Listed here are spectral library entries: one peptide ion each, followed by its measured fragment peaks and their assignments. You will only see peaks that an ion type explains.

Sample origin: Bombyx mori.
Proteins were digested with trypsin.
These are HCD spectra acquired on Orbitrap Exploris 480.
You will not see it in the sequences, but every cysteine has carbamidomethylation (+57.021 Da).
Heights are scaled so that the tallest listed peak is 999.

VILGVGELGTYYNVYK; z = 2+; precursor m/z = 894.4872
157.098 55 int(GV)
171.114 100 int(LG)
185.166 999 a2
187.072 81 int(GE)
213.161 804 b2
214.121 67 int(NV)
227.177 67 int(IL)
270.183 295 int(LGV)
284.199 102 int(ILG)
286.142 58 int(VGE)
300.157 63 int(GEL)
310.178 209 y2
326.247 80 b3
355.273 129 a4
377.184 54 int(YNV)
383.268 309 b4
409.248 76 y3
523.291 181 y4
686.357 204 y5
849.422 135 y6
950.470 101 y7
1007.491 432 y8
1120.575 260 y9
1249.619 95 y10
1306.641 479 y11
1405.711 72 y12
1462.734 198 y13
1575.819 109 y14
Assignment confidence: very strong

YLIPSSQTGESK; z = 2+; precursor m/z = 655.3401
136.077 303 imm Y
147.114 23 y1
157.099 16 int(PS-CO)
185.093 48 int(PS)
234.147 68 y2
249.161 850 a2
277.157 943 b2
288.121 11 int(TGE)
390.241 25 b3
400.186 36 int(PSSQ)
420.210 60 y4
451.716 11 y9-H2O²⁺
460.723 150 y9²⁺
501.234 32 int(PSSQT)
517.263 14 y10²⁺
521.260 96 y5
632.298 16 y6-NH3
649.318 25 y6
718.338 13 y7-H2O
736.352 118 y7
805.375 18 y8-H2O
823.385 165 y8
902.425 81 y9-H2O
920.438 999 y9
1033.525 106 y10
Assignment confidence: very strong

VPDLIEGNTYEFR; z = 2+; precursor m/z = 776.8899
169.135 146 a2
175.120 219 y1
185.093 112 int(PD-CO)
197.129 99 b2
201.125 105 int(DL-CO)
213.088 641 int(PD)
229.119 83 int(DL)
312.158 324 b3
322.190 268 y2
326.174 644 int(PDL)
397.248 180 a4
425.243 215 b4
439.258 144 int(PDLI)
568.306 59 int(PDLIE)
614.298 62 y4
715.346 77 y5
727.353 76 y12²⁺
829.391 79 y6
886.412 610 y7
997.441 73 y8-H2O
1015.455 999 y8
1128.541 543 y9
1241.627 218 y10
1356.654 326 y11
1453.708 74 y12
Assignment confidence: very strong